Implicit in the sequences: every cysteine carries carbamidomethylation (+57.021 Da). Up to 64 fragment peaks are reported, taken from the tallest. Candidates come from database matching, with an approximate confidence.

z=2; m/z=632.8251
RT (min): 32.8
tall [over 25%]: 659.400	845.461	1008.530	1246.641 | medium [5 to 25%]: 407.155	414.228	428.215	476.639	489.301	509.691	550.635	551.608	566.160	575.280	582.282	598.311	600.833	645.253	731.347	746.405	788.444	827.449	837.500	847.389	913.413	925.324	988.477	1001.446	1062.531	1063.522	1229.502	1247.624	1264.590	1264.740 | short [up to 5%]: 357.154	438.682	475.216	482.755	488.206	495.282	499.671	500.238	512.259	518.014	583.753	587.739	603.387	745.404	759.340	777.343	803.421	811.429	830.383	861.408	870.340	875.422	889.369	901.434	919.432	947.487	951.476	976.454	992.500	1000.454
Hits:
  QQYGEGLATAVK	high
Modifications: none
Calculated mass: 1263.6459 Da
Mass error: -8.1 ppm
Intensity explained: 29%
Bonds covered: 6 of 11
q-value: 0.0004
Assignments:
1008.530 y10+
845.461 y9+
659.400 y7+
489.301 y5+
645.253 b6-H2O+
414.228 y9-H2O++
788.444 y8+
1001.446 b10-H2O+
407.155 int YGEG
847.389 b8+
827.449 y9-H2O+

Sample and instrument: The peptides result from digestion with trypsin. Tandem mass spectra were obtained on timsTOF Pro.